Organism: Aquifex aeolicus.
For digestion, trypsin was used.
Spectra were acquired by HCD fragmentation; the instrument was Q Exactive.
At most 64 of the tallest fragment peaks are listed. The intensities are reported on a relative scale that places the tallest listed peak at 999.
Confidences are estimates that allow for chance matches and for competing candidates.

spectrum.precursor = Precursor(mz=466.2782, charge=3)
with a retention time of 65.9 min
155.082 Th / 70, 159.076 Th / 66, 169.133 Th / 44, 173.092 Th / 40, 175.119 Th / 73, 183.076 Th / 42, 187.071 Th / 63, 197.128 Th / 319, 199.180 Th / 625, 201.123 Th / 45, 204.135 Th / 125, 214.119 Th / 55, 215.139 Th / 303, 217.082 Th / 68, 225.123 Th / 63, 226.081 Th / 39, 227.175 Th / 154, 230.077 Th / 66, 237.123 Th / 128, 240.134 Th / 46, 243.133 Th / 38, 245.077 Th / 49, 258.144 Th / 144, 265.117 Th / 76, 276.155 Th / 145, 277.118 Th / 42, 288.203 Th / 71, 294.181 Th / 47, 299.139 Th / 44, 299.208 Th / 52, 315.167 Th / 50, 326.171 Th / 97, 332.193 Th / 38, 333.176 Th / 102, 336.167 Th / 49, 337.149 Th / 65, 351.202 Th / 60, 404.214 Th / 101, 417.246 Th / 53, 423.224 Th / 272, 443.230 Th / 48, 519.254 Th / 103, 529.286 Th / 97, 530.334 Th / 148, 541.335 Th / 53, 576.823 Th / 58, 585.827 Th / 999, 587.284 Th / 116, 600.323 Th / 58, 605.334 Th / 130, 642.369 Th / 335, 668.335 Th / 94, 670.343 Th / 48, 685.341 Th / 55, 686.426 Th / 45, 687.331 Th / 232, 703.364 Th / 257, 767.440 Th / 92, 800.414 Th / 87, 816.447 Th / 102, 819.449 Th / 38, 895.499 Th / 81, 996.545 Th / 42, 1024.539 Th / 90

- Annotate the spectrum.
  159.076 int(GE-CO)
187.071 int(GE)
197.128 int(LT-H2O)
199.180 a2
215.139 int(LT)
227.175 b2
258.144 y2-H2O
276.155 y2
299.208 b5 2+
315.167 y3-H2O
333.176 y3
404.214 y4
529.286 y10 2+
576.823 y11-H2O 2+
585.827 y11 2+
642.369 y12 2+
703.364 y7
800.414 y8

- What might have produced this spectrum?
  1. IILTRPAVEAGEK [99%]

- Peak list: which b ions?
  b2 and b5.

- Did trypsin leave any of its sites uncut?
  No missed cleavages.

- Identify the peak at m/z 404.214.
  m/z 404.214 is assigned as y4, that is, the last 4 residues (AGEK), charge 1+.

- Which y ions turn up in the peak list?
  y2, y3, y4, y7, y8, y10, y11 and y12.